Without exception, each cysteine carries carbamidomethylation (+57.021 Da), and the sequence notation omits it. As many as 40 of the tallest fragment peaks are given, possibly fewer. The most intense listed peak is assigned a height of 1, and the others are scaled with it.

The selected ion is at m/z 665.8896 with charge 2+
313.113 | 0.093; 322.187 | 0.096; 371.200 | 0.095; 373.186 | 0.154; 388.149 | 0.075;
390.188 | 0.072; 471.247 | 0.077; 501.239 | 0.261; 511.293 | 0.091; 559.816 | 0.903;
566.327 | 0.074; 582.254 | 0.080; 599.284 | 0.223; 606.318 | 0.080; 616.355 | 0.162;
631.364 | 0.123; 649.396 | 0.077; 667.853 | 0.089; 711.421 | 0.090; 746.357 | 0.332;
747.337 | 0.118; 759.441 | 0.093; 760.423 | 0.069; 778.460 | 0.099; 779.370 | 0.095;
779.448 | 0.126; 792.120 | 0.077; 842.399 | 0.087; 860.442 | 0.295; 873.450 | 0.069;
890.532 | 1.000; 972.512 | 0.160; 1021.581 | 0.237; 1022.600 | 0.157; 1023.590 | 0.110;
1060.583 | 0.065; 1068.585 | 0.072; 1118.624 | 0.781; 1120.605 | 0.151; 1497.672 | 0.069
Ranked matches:
- VIPMLQEFIIK [99%]
Molecular formula: C64H107N13O15S; Calculated mass: 1329.7730 Da; Explained intensity: 55%; Backbone bonds with an ion: 5 of 10; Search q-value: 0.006; Measured neutral mass: 1329.765 Da; Order not fixed by the main ion series: L5-Q6, E7-K11
Annotation:
- 649.396: y5
- 890.532: y7
- 1021.581: y8
- 511.293: y8++
- 1118.624: y9
- 559.816: y9++
- 616.355: y10++
- 759.441: y6-H2O
- 760.423: y6-NH3
- 599.284: internal-PMLQE
- 746.357: internal-PMLQEF

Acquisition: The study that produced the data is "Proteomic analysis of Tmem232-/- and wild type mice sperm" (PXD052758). The material is from Mus musculus. Conditions of this sample: material: sperm from caudal epididymis; time: 8 weeks old; multiplexed genotypes: Tmem232 knockout and wild type. Proteins were subjected to digestion with trypsin. Spectra from timsTOF Pro. These are deconvoluted peaks, so an ion of higher charge, the precursor included, can appear at its 1+ m/z.